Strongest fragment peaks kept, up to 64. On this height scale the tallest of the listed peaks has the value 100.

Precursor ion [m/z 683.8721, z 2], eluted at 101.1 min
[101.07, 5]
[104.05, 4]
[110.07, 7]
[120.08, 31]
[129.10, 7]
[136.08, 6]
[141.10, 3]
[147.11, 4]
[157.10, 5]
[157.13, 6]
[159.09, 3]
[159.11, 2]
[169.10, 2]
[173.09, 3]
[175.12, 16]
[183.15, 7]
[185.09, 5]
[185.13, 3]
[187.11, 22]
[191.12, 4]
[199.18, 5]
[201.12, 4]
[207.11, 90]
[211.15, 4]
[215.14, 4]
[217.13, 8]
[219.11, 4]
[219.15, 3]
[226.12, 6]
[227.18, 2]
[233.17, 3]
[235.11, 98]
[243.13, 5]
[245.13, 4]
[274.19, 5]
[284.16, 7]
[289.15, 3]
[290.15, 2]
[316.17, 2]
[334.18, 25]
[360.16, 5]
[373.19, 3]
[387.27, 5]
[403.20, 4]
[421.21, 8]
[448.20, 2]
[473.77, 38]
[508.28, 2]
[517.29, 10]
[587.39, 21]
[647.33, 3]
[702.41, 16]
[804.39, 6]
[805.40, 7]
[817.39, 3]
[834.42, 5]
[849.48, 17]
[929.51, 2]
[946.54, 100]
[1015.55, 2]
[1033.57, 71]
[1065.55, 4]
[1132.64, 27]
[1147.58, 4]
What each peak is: 175.12 y(1) +R | 274.19 y(2) +V | 387.27 y(3) +I | 587.39 y(5) +SL | 702.41 y(6) +D | 849.48 y(7) +F | 946.54 y(8) +P | 473.77 y(8)^2 | 1033.57 y(9) +S | 517.29 y(9)^2 | 1132.64 y(10) +V | 235.11 b(2) +SF | 334.18 b(3) +V | 421.21 b(4) +S | 929.51 y(8)-NH3 | 1015.55 y(9)-H2O | 508.28 y(9)-H2O^2 | 316.17 b(3)-H2O | 403.20 b(4)-H2O | 207.11 a(2) | 157.10 int(SP-CO) | 159.11 int(VS-CO) | 169.10 int(VS-H2O) | 185.09 int(SP) | 187.11 int(VS) | 199.18 int(LI-CO) | 201.12 int(SL) | 217.13 int(PF-CO) | 227.18 int(LI) | 245.13 int(PF) | 284.16 int(VSP) | 360.16 int(PFD) | 120.08 imm(F)
Candidate peptides:
- SFVSPFDSLIVR (prob. 99%)
Modified residues: none; Matched intensity: 83%; Cleavages seen: 9 of 11; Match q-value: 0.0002; Source protein: Transcription-repair-coupling factor (mfd, A0A3G8M5L6); Observed mass: 1365.730 Da; Residues the ladder does not order: S1-F2, S8-L9

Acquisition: The sample was taken from Methylocystis hydrogenophila. The digest was prepared with trypsin. Instrument for these spectra: Q Exactive.